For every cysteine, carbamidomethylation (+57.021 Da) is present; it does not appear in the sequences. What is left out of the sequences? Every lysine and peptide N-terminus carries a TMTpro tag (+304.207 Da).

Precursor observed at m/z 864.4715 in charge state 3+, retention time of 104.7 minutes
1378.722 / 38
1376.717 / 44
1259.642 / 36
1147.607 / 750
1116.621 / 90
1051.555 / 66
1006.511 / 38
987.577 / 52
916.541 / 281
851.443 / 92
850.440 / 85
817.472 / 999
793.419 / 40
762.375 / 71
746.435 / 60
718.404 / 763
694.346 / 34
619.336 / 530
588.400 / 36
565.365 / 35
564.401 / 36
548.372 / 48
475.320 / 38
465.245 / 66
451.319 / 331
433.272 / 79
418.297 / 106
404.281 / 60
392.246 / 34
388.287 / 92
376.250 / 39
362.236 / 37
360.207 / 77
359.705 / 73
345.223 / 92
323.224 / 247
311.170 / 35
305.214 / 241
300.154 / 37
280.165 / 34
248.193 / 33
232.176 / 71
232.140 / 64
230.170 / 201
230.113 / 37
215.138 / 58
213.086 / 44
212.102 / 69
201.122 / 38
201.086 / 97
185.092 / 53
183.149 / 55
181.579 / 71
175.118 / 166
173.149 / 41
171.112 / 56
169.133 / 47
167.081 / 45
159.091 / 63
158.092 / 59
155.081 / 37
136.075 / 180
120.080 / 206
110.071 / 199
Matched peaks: 136.08 is Imm-Y | 158.09 is y1-NH3 | 167.08 is int PS-H2O | 171.11 is int VA | 175.12 is y1 | 185.09 is int PS | 201.09 is int AE | 201.12 is int VT | 212.10 is int TQ-H2O | 230.11 is int TQ | 232.14 is y2 | 300.15 is int VAE | 305.21 is tag ion | 345.22 is y3 | 433.27 is b1 | 619.34 is b3 | 694.35 is y6 | 718.40 is b4 | 793.42 is y7 | 817.47 is b5 | 850.44 is y8 | 851.44 is y8 isotope | 916.54 is b6 | 987.58 is b7 | 1116.62 is b8 | 1147.61 is y11 | 1376.72 is y13
Best match: QADVVVAEVTQPSLGVGYELGR (confidence 0.99)
Modified residues: only the fixed ones
Calculated mass: 2590.3927 Da
Mass error: -0.0 ppm
Explained intensity: 64%
Cleavages seen: 15 of 21
Source protein: 5-hydroxymethyl-dUMP N-hydrolase (Dnph1, Q80VJ3)
Taxon: Mus musculus
Observed mass: 2590.393 Da
Stretches of unproven order: A2-D3, T10-Q11, P12-L14, G17-E19

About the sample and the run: The sample is from Mus musculus. Sample conditions: material: chondrocytes; extract: total protein (unenriched); fraction: 10. Enzymatic digestion was performed using trypsin. Instrument: Orbitrap Fusion Lumos.